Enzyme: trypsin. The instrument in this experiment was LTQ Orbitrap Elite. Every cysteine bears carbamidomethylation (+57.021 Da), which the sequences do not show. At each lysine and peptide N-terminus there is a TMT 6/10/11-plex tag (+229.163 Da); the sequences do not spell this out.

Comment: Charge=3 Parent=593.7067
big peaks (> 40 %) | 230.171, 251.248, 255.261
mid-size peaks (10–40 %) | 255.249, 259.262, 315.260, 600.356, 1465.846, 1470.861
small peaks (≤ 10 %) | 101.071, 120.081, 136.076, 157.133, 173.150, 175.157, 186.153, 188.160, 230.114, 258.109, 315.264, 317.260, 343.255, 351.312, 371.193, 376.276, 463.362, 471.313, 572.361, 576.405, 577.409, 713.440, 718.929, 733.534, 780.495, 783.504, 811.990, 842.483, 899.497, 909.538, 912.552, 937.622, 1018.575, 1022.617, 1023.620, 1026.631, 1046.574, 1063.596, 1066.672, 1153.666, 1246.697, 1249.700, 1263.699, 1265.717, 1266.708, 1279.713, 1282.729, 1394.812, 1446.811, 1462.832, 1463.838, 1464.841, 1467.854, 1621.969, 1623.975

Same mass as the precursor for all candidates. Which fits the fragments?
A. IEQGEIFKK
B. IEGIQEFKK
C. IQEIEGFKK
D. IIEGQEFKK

Candidate C, IQEIEGFKK.

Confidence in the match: 0.99
Fragment ions: 230.171 = cleaved tag, 315.260 = a1, 600.356 = b3, 376.276 = y1, 343.255 = b1, 471.313 = b2, 713.440 = b4, 1066.672 = y5, 937.622 = y4, 572.361 = a3, 842.483 = b5, 1046.574 = b7, 899.497 = b6, 733.534 = y2, 101.071 = Q immonium, 1018.575 = a7, 120.081 = F immonium, 718.929 = y8++